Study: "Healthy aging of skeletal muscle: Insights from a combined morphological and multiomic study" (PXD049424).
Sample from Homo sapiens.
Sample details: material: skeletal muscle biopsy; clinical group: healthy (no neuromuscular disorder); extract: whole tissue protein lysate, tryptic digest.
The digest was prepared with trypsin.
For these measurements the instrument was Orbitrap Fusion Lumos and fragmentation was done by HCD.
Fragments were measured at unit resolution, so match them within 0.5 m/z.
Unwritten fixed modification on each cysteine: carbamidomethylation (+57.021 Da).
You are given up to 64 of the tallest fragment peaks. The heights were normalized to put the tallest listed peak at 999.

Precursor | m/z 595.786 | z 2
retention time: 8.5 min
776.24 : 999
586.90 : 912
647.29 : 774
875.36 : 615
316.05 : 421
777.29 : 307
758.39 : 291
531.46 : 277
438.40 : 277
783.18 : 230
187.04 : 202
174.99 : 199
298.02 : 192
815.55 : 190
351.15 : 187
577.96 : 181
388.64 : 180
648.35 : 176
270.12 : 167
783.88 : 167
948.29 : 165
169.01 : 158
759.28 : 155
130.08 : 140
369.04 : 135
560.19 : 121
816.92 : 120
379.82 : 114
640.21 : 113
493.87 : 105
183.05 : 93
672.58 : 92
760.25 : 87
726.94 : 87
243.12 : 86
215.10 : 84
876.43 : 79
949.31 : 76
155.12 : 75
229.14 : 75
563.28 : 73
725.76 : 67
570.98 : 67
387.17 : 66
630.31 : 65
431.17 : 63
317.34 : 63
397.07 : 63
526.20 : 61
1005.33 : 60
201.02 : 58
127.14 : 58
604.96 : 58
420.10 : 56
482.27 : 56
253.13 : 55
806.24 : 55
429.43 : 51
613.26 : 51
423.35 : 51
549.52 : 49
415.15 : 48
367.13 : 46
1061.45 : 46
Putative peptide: EGEVESEQKR [high]
Molecular formula: C47H79N15O21; Monoisotopic mass: 1189.5575 Da; Explained intensity: 66%; Termini: one end was not made by the enzyme; Order not fixed by the main ion series: Q8-K9
Ions assigned:
776.24 : 999 "y6"
586.90 : 912 "precursor-H2O(2+)"
647.29 : 774 "y5"
875.36 : 615 "y7"
316.05 : 421 "b3"
777.29 : 307 "y6 isotope"
758.39 : 291 "y6-H2O"
531.46 : 277 "y9(2+)"
438.40 : 277 "y7(2+)"
783.18 : 230 "?"
187.04 : 202 "b2"
174.99 : 199 "y1"
298.02 : 192 "b3-H2O"
815.55 : 190 "?"
351.15 : 187 "?"
577.96 : 181 "?"
388.64 : 180 "y6(2+)"
648.35 : 176 "y5 isotope"
270.12 : 167 "?"
783.88 : 167 "?"
948.29 : 165 "?"
169.01 : 158 "b2-H2O"
759.28 : 155 "?"
130.08 : 140 "?"
369.04 : 135 "?"
560.19 : 121 "y4"
816.92 : 120 "?"
379.82 : 114 "y6-H2O(2+)"
640.21 : 113 "?"
493.87 : 105 "y8-H2O(2+)"
183.05 : 93 "?"
672.58 : 92 "?"
760.25 : 87 "b7"
726.94 : 87 "?"
243.12 : 86 "?"
215.10 : 84 "?"
876.43 : 79 "y7 isotope"
949.31 : 76 "?"
155.12 : 75 "?"
229.14 : 75 "?"
563.28 : 73 "?"
725.76 : 67 "?"
570.98 : 67 "?"
387.17 : 66 "a4"
630.31 : 65 "y5-NH3"
431.17 : 63 "y3"
317.34 : 63 "?"
397.07 : 63 "b4-H2O"
526.20 : 61 "b5-H2O"
1005.33 : 60 "?"
201.02 : 58 "?"
127.14 : 58 "?"
604.96 : 58 "?"
420.10 : 56 "?"
482.27 : 56 "?"
253.13 : 55 "?"
806.24 : 55 "?"
429.43 : 51 "?"
613.26 : 51 "b6-H2O"
423.35 : 51 "?"
549.52 : 49 "?"
415.15 : 48 "b4"
367.13 : 46 "?"
1061.45 : 46 "y9"